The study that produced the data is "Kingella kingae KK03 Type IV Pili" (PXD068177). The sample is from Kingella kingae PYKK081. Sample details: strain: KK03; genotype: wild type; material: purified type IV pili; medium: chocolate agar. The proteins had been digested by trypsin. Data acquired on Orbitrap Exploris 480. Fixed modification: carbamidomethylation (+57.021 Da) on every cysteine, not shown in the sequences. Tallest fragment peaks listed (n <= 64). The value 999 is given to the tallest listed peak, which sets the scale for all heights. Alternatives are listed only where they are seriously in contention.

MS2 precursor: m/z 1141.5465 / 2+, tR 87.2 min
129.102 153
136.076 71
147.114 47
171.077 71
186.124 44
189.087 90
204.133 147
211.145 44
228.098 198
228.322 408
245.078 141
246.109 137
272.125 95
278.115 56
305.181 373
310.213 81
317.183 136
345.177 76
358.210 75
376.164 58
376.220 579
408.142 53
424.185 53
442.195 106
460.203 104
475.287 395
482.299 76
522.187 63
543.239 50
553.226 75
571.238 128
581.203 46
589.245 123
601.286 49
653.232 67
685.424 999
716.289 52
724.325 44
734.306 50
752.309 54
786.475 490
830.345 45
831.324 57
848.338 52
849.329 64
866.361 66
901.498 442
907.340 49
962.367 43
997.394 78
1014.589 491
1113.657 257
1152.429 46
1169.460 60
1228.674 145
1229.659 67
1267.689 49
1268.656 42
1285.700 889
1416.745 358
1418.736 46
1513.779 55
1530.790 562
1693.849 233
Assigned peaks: y1-H2O = 129.10, Y immonium = 136.08, y1 = 147.11, b2-H2O = 171.08, y2-H2O = 186.12, b2 = 189.09, y2 = 204.13, int(PI) = 211.15, b3-H2O = 228.10, int(DE) = 245.08, b3 = 246.11, int(GVD) = 272.13, int(YN) = 278.12, y3 = 305.18, int(PIV) = 310.21, a4 = 317.18, b4 = 345.18, y4-H2O = 358.21, y4 = 376.22, int(DEY) = 408.14, b5-H2O = 442.20, b5 = 460.20, y5 = 475.29, int(PIVAT) = 482.30, int(DEYN) = 522.19, b6-H2O = 571.24, b6 = 589.25, y7 = 685.42, b7-H2O = 734.31, b7 = 752.31, y8 = 786.48, b8-H2O = 848.34, b8-NH3 = 849.33, b8 = 866.36, y9 = 901.50, b9 = 997.39, y10 = 1014.59, y11 = 1113.66, b11-NH3 = 1152.43, b11 = 1169.46, y12 = 1228.67, y13-H2O = 1267.69, y13-NH3 = 1268.66, y13 = 1285.70, y14 = 1416.75, y15-NH3 = 1513.78, y15 = 1530.79, y16 = 1693.85
Likeliest peptide: STGVDEYNMGDVLDTPIVATGK
ID confidence: almost certain, 99%
Molecular formula: C97H156N24O37S
Matched intensity: 88%
Cleavages seen: 19 of 21
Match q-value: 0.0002
Measured neutral mass: 2281.078 Da
Order not shown by the fragments: S1-T2, P16-I17